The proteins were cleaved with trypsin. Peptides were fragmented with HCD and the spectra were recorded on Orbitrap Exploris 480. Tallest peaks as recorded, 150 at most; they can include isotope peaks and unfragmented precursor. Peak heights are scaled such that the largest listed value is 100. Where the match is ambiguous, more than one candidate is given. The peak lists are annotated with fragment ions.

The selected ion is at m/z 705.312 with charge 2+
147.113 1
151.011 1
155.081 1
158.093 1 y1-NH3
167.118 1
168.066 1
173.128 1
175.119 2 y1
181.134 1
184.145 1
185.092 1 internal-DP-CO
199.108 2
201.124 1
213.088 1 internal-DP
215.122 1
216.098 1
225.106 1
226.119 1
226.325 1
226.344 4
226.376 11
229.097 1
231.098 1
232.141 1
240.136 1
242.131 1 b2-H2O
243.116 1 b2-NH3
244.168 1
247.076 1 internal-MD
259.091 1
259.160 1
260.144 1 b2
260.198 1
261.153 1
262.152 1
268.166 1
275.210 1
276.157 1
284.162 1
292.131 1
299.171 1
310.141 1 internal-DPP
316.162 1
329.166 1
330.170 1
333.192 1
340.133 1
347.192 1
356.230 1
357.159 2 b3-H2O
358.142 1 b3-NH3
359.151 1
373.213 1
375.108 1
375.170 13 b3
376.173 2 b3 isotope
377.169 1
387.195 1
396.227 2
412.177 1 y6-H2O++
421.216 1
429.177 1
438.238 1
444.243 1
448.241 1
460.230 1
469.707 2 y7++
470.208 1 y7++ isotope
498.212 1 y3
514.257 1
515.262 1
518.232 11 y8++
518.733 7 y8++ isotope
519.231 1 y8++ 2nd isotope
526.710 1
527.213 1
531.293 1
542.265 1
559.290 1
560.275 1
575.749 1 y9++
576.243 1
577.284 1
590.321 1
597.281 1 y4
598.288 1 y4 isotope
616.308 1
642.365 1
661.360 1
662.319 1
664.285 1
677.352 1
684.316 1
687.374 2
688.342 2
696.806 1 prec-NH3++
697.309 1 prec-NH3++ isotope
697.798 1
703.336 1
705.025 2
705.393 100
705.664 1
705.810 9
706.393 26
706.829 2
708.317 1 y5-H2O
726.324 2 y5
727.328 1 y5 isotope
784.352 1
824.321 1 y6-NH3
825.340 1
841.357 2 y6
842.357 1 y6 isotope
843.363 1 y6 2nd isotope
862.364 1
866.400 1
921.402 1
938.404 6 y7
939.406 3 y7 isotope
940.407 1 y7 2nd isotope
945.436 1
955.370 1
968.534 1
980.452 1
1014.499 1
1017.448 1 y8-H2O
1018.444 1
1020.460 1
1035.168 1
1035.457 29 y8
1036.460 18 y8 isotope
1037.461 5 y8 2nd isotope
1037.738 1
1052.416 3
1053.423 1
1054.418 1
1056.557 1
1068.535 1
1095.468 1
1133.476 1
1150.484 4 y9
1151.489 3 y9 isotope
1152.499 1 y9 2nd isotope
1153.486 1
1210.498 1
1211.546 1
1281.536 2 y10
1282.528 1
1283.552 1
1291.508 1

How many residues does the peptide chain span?
11 residues long.

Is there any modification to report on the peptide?
Yes, the peptide bears carbamidomethylation on C9.

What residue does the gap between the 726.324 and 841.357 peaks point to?
It works out to 115.033, which fits aspartate (D) (residue mass 115.027).

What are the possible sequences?
KMDPPDEVC(cam)YR (prob. 0.99)

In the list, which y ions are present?
y1, y3, y4, y5, y6, y7, y8, y9 and y10.